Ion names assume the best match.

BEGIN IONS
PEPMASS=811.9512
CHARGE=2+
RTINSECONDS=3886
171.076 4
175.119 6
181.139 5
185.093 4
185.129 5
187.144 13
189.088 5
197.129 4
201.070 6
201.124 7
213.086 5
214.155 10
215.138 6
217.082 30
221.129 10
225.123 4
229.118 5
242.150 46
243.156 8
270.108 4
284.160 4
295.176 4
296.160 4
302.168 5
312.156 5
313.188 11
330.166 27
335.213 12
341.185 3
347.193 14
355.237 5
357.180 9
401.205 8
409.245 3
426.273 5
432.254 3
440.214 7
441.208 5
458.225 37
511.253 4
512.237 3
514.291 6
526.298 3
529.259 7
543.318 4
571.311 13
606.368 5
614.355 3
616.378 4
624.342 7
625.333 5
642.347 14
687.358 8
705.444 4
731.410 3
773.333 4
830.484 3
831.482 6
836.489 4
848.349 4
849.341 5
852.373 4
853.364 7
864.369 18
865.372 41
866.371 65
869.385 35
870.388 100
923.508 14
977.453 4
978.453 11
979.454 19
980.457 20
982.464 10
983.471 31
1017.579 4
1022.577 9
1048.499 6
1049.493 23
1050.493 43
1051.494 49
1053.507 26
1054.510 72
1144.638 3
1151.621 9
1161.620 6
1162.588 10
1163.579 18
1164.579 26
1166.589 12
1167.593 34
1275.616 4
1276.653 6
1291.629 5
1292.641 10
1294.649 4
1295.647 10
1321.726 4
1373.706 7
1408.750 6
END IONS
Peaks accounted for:
mz,ion
181.139,y1 +R[Label:13C(6)]
335.213,y3 +PG
606.368,y6 +TAV
923.508,y9 +SMV
1022.577,y10 +V
1151.621,y11 +E
1321.726,y13 +GL
1408.750,y14 +S
215.138,b2 +TL
302.168,b3 +S
624.342,y12-NH3^2+
197.129,b2-H2O
284.160,b3-H2O
341.185,b4-H2O
187.144,a2
Best hit: TLSGLEVSMVTAVPGR[Label:13C(6)]
Estimated probability: 0.90
Calculated mass: 1621.8805 Da | Mass error: +4.5 ppm | Explained intensity: 8% | Cleavages seen: 8 of 15 | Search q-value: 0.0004 | Neutral mass: 1621.888 Da | Order not shown by the fragments: T1-L2, G4-L5, S8-V10, T11-V13, P14-G15

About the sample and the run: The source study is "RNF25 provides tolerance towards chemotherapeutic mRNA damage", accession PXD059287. The material is from Homo sapiens. The sample: strain: HAP1; material: cells; dose: 5 µM; time: 4 hours; extract: diGly (ubiquitin remnant) peptide enrichment. The proteins were cleaved with trypsin. The spectra come from Q Exactive Plus, and fragmentation was by HCD.